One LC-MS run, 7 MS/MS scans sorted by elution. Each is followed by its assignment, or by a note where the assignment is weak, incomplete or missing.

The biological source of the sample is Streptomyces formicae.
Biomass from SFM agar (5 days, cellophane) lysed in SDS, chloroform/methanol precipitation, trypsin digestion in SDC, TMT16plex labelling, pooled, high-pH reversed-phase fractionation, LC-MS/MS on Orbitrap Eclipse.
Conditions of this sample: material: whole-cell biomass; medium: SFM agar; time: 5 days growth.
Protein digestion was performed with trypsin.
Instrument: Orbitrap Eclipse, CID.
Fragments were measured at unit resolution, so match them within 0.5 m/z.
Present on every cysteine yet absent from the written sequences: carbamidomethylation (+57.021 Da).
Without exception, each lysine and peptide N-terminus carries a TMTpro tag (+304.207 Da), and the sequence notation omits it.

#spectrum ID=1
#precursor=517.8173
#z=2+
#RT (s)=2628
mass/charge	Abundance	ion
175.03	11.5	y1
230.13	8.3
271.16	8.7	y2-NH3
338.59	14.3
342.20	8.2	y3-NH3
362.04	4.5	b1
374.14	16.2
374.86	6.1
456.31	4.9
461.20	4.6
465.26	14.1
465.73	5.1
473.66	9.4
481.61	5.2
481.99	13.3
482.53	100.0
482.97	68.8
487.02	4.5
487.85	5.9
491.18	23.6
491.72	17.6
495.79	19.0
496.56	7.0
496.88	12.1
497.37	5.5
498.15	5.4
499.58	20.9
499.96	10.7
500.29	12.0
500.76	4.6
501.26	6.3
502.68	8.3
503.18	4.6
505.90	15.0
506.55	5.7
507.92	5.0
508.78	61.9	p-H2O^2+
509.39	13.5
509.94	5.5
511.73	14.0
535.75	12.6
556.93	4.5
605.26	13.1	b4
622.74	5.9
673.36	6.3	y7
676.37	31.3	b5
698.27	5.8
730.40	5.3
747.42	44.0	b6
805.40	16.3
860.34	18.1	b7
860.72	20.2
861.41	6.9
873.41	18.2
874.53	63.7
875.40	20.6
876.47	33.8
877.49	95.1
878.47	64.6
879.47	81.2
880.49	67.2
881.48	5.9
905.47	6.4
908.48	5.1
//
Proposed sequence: GTAAAALR (confidence 0.80)

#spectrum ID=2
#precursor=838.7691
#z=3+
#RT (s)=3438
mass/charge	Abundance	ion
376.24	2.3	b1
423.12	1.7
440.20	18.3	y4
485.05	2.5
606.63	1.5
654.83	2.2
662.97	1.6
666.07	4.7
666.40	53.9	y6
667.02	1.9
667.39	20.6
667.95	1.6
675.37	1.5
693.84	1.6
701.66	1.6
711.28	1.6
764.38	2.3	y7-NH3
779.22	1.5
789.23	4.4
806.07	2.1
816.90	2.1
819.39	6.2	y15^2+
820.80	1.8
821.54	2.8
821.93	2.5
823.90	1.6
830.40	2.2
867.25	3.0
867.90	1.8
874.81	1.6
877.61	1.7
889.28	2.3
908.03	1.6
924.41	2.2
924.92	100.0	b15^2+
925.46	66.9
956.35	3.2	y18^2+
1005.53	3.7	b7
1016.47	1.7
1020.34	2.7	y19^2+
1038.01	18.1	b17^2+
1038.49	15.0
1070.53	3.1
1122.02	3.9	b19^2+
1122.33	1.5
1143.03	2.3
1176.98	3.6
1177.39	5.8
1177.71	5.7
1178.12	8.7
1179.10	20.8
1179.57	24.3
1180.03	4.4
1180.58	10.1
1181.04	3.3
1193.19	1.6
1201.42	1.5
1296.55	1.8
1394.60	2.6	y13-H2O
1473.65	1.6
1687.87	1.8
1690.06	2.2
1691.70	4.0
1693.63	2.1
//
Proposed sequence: AVESGEQPVASAFRDPEPAPR (confidence 0.99)
Theoretical neutral mass: 2513.2835 Da
Precursor mass error: +0.8 ppm
Bonds covered: 8 of 20
Protein: RecD-like DNA helicase YrrC (KY5_1504, A0A291Q4J5)
Protein's organism: Streptomyces formicae

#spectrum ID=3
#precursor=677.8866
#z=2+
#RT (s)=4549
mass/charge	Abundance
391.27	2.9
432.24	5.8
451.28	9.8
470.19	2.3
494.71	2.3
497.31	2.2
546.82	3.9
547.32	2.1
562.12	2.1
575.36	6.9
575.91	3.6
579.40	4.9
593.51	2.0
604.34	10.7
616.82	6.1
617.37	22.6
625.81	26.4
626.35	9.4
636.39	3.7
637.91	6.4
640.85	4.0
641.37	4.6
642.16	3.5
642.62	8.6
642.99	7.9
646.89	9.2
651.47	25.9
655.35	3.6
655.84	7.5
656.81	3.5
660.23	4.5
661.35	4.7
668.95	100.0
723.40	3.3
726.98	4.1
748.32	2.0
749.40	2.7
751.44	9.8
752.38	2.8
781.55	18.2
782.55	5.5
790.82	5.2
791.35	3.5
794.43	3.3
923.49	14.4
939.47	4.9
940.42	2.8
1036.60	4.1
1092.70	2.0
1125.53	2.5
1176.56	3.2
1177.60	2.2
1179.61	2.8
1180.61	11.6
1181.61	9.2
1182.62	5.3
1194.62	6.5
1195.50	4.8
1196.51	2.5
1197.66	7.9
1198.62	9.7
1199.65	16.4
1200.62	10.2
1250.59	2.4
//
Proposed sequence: no reliable match

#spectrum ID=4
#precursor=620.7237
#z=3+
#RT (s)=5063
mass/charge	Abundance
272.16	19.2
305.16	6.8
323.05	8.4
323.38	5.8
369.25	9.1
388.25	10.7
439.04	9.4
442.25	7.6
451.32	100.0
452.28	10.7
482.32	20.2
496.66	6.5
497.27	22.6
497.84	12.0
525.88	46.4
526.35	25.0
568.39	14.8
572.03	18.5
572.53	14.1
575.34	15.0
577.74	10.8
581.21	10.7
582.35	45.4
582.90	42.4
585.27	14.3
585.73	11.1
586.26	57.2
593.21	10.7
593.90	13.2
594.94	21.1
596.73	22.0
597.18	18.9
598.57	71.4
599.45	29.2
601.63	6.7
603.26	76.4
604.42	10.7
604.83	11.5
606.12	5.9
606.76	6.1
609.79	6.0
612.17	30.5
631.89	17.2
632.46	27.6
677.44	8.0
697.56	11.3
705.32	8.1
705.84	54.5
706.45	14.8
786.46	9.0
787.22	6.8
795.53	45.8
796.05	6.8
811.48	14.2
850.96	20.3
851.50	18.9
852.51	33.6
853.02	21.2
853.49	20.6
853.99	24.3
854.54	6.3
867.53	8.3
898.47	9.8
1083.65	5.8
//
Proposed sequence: unknown

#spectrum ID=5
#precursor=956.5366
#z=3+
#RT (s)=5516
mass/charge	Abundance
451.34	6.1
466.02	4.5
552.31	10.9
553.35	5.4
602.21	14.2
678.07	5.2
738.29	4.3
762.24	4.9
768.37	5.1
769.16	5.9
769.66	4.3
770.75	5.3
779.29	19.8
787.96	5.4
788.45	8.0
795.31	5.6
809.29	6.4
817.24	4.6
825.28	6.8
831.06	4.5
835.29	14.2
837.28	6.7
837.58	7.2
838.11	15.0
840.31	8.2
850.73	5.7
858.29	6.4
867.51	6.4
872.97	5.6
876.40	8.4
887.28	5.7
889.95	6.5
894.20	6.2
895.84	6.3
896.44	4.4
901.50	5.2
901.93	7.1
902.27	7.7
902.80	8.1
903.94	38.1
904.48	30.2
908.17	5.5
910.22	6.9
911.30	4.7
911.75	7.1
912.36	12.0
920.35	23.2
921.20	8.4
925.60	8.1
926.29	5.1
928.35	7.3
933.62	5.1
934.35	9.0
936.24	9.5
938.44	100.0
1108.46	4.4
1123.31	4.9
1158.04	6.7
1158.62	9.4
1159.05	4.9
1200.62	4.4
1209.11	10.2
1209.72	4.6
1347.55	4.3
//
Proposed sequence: no reliable match

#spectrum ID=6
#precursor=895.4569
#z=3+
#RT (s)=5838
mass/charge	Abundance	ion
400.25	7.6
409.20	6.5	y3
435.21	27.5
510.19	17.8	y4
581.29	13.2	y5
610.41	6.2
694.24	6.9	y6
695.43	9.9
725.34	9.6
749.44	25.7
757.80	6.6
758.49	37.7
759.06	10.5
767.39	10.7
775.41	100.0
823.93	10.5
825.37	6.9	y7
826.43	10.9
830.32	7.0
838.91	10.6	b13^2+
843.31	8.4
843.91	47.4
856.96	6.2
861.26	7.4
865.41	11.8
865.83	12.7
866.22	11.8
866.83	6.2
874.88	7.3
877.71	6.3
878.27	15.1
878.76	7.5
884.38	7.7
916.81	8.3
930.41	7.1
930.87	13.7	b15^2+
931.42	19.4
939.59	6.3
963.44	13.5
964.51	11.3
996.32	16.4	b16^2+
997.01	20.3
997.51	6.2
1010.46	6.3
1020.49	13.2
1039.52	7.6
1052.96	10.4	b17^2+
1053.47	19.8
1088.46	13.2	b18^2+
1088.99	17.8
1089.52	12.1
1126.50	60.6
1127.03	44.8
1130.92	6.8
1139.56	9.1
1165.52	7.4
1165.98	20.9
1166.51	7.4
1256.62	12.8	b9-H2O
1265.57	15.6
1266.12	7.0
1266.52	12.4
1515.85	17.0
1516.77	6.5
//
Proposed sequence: VFFTTSGTEANDTALMLATAYR (confidence 0.60)

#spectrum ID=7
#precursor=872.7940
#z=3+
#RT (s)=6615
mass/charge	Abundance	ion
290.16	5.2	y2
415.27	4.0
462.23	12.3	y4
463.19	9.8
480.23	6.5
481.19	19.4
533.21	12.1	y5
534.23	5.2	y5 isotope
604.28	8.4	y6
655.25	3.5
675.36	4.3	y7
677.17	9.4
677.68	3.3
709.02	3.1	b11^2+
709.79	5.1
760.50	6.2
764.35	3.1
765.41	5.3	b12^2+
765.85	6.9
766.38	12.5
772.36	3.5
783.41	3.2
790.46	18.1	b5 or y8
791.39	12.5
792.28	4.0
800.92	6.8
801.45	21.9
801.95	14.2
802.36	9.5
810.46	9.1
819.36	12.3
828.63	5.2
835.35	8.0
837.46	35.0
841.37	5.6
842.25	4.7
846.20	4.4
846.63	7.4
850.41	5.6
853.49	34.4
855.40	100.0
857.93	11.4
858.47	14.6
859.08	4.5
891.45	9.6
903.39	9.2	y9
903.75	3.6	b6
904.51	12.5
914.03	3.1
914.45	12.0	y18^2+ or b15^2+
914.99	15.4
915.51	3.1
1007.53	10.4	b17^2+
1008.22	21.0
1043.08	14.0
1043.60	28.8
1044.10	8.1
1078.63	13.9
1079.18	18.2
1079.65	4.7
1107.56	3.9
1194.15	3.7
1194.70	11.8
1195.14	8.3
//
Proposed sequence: SGVLELPTEDALALLDAAAGDDR (confidence 0.90)
Theoretical neutral mass: 2615.3615 Da
Precursor mass error: -0.5 ppm
Bonds covered: 9 of 22
Protein: Malonyl CoA-acyl carrier protein transacylase (KY5_7334, A0A291QLB3)
Protein's organism: Streptomyces formicae